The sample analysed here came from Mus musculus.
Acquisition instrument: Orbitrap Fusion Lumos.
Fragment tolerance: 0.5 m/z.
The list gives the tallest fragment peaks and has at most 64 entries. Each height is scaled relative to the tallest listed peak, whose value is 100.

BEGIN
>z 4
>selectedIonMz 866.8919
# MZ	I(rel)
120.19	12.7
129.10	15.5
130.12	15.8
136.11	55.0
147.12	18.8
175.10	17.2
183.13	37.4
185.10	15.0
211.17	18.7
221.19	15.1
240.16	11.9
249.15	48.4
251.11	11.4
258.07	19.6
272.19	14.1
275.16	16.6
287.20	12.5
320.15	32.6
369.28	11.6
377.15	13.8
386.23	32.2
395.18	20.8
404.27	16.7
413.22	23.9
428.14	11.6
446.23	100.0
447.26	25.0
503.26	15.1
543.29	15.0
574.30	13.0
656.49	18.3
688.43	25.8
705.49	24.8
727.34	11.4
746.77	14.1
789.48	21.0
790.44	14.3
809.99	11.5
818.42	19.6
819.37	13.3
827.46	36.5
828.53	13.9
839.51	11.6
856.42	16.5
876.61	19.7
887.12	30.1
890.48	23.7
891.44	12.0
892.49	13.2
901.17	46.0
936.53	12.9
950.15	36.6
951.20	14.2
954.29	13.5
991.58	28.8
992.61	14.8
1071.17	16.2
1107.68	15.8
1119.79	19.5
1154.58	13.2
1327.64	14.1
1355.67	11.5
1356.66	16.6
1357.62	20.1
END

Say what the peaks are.
147.12: y1
275.16: y2
404.27: y3
503.26: y4
574.30: y5
688.43: y6
789.48: y7
890.48: y8
991.58: y9
1154.58: y10
1356.66: y12
249.15: b2
320.15: b3
377.15: b4
954.29: b9
705.49: b13 2+
876.61: b17 2+
950.15: b18 2+
129.10: y1-H2O
130.12: y1-NH3
386.23: y3-H2O
446.23: b5-H3PO4
272.19: b6-H3PO4 2+
856.42: b9-H3PO4
656.49: b13-H3PO4 2+
827.46: b17-H3PO4 2+
901.17: b18-H3PO4 2+
221.19: a2
543.29: b6-H3PO4 or b10 2+
120.19: immonium F
136.11: immonium Y
447.26: b5-H3PO4 M+1
891.44: y8 M+1
992.61: y9 M+1

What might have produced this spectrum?
  [-17.0265]-QHAGS[+79.9663]PPTDMRPAPTSGFPISDYTTTNAVEQK (0.90)
  [-17.0265]-QHAGSPPT[+79.9663]DMRPAPTSGFPISDYTTTNAVEQK (0.05)
Same sequence; the site is what is uncertain.

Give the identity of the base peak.
Ion: b5-H3PO4. m/z: 446.23. Corresponds to the first 5 residues (QHAGS), charge 1+ after loss of phosphoric acid.

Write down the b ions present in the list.
b2, b3, b4, b9, b13, b17 and b18.